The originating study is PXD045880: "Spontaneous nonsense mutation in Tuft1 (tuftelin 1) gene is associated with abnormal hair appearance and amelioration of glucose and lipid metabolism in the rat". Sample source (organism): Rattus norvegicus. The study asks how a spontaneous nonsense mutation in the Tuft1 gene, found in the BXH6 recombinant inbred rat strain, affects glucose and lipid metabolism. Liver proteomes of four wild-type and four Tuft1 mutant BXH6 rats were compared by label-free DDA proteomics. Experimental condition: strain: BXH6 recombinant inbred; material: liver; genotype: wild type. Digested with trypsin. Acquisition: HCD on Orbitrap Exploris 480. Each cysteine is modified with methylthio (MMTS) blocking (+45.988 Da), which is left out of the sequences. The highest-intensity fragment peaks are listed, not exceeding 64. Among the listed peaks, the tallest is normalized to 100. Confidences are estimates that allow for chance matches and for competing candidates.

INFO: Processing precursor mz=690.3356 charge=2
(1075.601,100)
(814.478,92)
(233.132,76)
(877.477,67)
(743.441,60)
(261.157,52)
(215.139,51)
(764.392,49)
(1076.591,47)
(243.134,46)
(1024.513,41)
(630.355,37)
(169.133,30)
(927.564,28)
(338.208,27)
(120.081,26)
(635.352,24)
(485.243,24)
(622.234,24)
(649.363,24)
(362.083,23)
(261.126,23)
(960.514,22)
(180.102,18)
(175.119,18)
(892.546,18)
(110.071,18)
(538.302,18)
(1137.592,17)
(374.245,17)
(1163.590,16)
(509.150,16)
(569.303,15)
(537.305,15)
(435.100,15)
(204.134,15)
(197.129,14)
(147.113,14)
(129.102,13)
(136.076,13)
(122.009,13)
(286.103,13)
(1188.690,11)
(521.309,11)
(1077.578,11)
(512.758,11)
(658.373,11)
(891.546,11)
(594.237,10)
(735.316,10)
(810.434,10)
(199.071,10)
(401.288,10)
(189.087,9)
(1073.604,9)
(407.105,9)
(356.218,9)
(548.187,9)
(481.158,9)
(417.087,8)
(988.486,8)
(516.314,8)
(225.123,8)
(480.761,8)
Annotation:
175.12	y1
401.29	y3
516.31	y4
630.36	y5
743.44	y6
814.48	y7
927.56	y8
1163.59	y10
199.07	b2-H2O
286.10	b3-H2O
435.10	b4-H2O
548.19	b5-H2O
189.09	a2
Potential peptides:
1. ESSCLALNDLLR (prob. 0.99)
PTMs: only the fixed ones; Elemental formula: C56H98N16O20S2; Monoisotopic mass: 1378.6585 Da; Error: -1.3 ppm; Intensity explained: 22%; Cleavages seen: 8 of 11; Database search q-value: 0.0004; From protein: Ecm29 proteasome adaptor and scaffold (Ecpas, A0A8I6A123); Location: 1219-1230; Residues whose order the peaks leave open: E1-S2, S3-C4